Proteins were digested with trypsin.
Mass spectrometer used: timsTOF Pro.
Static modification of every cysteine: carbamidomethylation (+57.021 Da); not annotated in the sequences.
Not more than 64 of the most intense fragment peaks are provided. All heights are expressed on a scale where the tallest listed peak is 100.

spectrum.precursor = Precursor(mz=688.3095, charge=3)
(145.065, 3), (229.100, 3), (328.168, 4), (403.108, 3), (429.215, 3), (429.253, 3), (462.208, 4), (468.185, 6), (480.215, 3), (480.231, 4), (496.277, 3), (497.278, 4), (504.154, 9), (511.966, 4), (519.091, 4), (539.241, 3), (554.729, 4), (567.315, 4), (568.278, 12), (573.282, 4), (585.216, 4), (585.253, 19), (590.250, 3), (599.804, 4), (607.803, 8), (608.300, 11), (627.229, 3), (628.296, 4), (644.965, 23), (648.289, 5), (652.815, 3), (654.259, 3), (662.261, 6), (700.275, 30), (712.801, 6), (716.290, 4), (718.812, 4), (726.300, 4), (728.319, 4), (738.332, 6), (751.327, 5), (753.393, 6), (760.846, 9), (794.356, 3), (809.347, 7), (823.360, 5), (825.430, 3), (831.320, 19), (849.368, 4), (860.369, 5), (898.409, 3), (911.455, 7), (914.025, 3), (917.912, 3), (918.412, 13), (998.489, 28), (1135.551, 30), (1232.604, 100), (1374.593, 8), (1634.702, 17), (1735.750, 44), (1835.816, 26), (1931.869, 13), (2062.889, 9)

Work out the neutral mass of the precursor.
In daltons, 2061.907, from (m/z − 1.00728) × 3.

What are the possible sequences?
{"MPVTDGDDPHSSAWATTFK": "near certain"}

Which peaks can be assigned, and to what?
229.100 b2; 328.168 b3; 403.108 DGDD internal; 429.215 b4; 496.277 y4; 567.315 y5; 568.278 y10^2; 585.253 PVTDGD internal; 607.803 y11-H2O^2; 608.300 y11-H2O^2 M+1; 716.290 b7; 753.393 y6; 809.347 y15-NH3^2; 831.320 b8; 911.455 y8; 917.912 y17^2; 998.489 y9; 1135.551 y10; 1232.604 y11; 1634.702 y15; 1735.750 y16; 1931.869 y18

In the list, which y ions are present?
y4, y5, y6, y8, y9, y10, y11, y15, y16, y17 and y18.

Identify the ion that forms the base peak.
The peak at m/z 1232.604 comes from y11, that is, the last 11 residues (PHSSAWATTFK), charge 1+.

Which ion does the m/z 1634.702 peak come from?
Ion: y15. m/z: 1634.702. Corresponds to the last 15 residues (DGDDPHSSAWATTFK), charge 1+.

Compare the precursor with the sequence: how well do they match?
m/z calculated: 688.3107. Resulting error: -1.7 ppm.